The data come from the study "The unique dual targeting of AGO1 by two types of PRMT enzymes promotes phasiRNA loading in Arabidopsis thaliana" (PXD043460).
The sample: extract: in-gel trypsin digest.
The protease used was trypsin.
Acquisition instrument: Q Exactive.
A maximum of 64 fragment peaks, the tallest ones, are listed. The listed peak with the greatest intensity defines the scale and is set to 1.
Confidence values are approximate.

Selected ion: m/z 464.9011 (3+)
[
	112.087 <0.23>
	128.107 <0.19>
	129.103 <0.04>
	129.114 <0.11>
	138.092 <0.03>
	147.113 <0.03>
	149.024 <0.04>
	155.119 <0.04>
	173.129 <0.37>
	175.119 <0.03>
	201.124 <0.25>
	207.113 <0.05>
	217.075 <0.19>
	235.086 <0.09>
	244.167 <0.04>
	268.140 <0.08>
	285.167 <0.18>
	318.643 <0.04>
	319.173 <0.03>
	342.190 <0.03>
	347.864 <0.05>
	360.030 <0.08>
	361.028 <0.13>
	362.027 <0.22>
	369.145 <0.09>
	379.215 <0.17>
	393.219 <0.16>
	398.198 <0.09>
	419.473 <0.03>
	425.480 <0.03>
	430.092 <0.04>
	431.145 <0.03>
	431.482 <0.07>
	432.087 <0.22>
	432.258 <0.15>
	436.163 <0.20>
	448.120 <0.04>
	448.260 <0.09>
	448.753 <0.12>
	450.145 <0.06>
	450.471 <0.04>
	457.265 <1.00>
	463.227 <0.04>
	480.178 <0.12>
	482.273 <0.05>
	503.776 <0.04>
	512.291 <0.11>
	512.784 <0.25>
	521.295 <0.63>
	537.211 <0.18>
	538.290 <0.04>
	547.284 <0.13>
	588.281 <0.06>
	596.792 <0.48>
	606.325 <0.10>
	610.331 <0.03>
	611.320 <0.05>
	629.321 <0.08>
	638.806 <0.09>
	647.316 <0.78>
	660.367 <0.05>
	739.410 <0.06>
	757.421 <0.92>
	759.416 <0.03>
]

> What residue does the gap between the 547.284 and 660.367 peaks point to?
Gap of 113.083 observed, consistent with residue mass 113.084 for leucine or isoleucine (L/I).

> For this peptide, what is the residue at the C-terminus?
Lysine (K)

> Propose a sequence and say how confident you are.
VTC(triox)QRPIDREK, very likely, 90%

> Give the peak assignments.
112.087: imm(R-17)
129.103: y1-18
129.114: imm(R)
147.113: y1
173.129: a2
201.124: b2
285.167: internal QR
318.643: b5^2+
347.864: y8^3+
379.215: y6^2+
398.198: y9^3+
432.258: y3
436.163: internal C(triox)QR
448.260: y7-18^2+
448.753: y7-17^2+
457.265: y7^2+
480.178: b4
482.273: internal RPID
512.291: y8-18^2+
512.784: y8-17^2+
521.295: y8^2+
537.211: internal TC(triox)QR
547.284: y4
588.281: y9-17^2+
596.792: y9^2+
611.320: internal PIDRE
638.806: y10-17^2+
647.316: y10^2+
660.367: y5
739.410: y6-18
757.421: y6